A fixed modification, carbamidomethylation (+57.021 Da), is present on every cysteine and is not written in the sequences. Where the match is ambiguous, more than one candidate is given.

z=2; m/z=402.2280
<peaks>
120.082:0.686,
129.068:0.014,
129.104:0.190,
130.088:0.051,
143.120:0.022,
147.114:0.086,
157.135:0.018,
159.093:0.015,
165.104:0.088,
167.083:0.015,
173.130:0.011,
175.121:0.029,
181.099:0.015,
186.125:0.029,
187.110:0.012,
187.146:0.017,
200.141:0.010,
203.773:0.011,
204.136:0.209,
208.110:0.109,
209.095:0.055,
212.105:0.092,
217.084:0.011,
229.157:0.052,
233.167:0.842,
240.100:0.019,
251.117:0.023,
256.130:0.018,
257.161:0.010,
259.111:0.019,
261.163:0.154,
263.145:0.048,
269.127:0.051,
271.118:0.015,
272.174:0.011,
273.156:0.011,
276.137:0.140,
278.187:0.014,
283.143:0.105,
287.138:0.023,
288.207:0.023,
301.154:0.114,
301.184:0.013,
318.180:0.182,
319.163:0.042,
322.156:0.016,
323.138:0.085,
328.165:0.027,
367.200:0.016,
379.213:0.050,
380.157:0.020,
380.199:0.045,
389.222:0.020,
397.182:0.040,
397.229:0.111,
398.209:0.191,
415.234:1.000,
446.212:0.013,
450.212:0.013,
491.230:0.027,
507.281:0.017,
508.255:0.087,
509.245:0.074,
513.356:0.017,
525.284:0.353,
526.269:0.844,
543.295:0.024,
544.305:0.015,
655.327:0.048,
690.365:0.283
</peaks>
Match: IFQPNGK
Reliability: 99%
PTMs: none
Mass error: +9.6 ppm
Intensity explained: 73%
Bonds covered: 6 of 6
Source protein: Tripartite motif-containing protein 2 (TRIM2, Q9C040)
Residues: 601-607
Order taken from the database: none
Annotation: 120.082 -> immonium F, 129.104 -> y1-H2O, 130.088 -> y1-NH3, 147.114 -> y1, 186.125 -> y2-H2O, 187.110 -> y2-NH3, 204.136 -> y2, 212.105 -> internal PN, 233.167 -> a2, 261.163 -> b2, 269.127 -> internal PNG, 276.137 -> internal FQ, 301.154 -> y3-NH3, 318.180 -> y3, 389.222 -> b3, 398.209 -> y4-NH3, 415.234 -> y4, 526.269 -> y5-NH3, 543.295 -> y5, 690.365 -> y6

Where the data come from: Sample species: Homo sapiens. Tandem mass spectra were obtained by HCD.